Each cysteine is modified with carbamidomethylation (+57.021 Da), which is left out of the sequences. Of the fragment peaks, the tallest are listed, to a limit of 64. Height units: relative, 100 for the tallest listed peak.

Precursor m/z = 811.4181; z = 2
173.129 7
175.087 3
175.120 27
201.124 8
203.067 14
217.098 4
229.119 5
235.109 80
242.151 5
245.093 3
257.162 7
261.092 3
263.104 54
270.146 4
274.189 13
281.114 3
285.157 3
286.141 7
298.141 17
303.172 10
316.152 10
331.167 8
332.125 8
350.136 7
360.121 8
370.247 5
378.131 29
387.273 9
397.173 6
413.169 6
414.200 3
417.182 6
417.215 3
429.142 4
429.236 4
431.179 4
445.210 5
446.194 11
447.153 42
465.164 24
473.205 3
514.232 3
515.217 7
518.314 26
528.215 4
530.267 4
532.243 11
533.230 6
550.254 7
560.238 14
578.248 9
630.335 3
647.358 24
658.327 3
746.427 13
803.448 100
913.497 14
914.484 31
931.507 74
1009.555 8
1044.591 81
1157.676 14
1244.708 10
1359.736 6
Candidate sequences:
* DFDSLLQGVEMIVR (0.99)
Formula: C71H116N18O23S; Theoretical neutral mass: 1620.8181 Da; Precursor error: +2.2 ppm; Matched intensity: 87%; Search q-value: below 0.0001; Species: Fusobacterium nucleatum; Neutral mass: 1620.822 Da; Residues the ladder does not order: D1-F2
Interpreted peaks:
m/z 175.12: y1+ +R
m/z 274.19: y2+ +V
m/z 387.27: y3+ +I
m/z 518.31: y4+ +M
m/z 647.36: y5+ +E
m/z 746.43: y6+ +V
m/z 803.45: y7+ +G
m/z 931.51: y8+ +Q
m/z 1044.59: y9+ +L
m/z 1157.68: y10+ +L
m/z 1244.71: y11+ +S
m/z 1359.74: y12+ +D
m/z 263.10: b2+ +DF
m/z 378.13: b3+ +D
m/z 465.16: b4+ +S
m/z 578.25: b5+ +L
m/z 257.16: y2-NH3+
m/z 370.25: y3-NH3+
m/z 630.34: y5-NH3+
m/z 913.50: y8-H2O+
m/z 914.48: y8-NH3+
m/z 245.09: b2-H2O+
m/z 360.12: b3-H2O+
m/z 447.15: b4-H2O+
m/z 560.24: b5-H2O+
m/z 235.11: a2+
m/z 350.14: a3+
m/z 550.25: a5+
m/z 173.13: internal-SL-CO
m/z 201.12: internal-SL
m/z 203.07: internal-DS
m/z 229.12: internal-VE
m/z 242.15: internal-LQ
m/z 261.09: internal-EM
m/z 285.16: internal-QGV
m/z 286.14: internal-GVE
m/z 298.14: internal-DSL-H2O
m/z 316.15: internal-DSL
m/z 414.20: internal-QGVE
m/z 417.18: internal-GVEM
m/z 429.24: internal-DSLL

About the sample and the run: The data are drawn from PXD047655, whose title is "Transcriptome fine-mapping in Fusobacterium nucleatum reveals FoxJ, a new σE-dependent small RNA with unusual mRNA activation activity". The sample is from Fusobacterium nucleatum subsp. nucleatum ATCC 23726. The study maps transcript 5' and 3' ends in Fusobacterium nucleatum and characterises FoxJ, a sigma E-dependent small RNA. Proteomics compared cells overexpressing FoxJ from a plasmid with empty-plasmid controls, by analysis of an excised SDS gel band and by label-free total proteome analysis. Proteolytic enzyme: trypsin. Instrument: Orbitrap Fusion, HCD.